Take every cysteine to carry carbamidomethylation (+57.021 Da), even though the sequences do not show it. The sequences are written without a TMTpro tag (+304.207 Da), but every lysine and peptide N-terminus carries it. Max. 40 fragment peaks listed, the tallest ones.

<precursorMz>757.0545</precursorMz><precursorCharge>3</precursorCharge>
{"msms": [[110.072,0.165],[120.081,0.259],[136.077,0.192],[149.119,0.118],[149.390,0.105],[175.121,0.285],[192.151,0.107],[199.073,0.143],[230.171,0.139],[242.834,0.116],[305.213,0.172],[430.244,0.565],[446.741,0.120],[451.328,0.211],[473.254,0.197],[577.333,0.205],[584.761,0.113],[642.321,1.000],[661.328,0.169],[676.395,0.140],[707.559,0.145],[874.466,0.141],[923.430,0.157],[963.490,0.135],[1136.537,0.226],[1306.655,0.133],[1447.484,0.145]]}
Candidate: GTGGVDTAAVGGVFDVSNADR
Posterior probability: 90%
Runners-up: none in contention
Modifications: only the fixed ones; Calculated mass: 2268.1307 Da; Precursor mass error: +4.8 ppm; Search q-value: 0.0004; Protein: Creatine kinase B-type (Ckb, Q04447); Position in protein: 321-341; Taxon: Mus musculus; Measured neutral mass: 2268.142 Da
Peak identities: 175.121 y_1 +R; 661.328 y_6; 923.430 y_8 +FD; 1136.537 y_11 +GGV; 1306.655 y_13 +AV; 577.333 b_4; 676.395 b_5 +V; 963.490 b_8 +DTA; 874.466 b_7-18; 120.081 imm F

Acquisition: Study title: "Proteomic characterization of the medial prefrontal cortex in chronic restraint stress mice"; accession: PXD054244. Species: Mus musculus. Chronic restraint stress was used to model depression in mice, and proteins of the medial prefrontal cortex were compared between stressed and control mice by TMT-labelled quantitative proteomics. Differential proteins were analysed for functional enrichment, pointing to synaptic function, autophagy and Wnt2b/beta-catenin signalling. Conditions of this sample: material: medial prefrontal cortex. Proteins were digested with trypsin. Acquired on Orbitrap Fusion Lumos.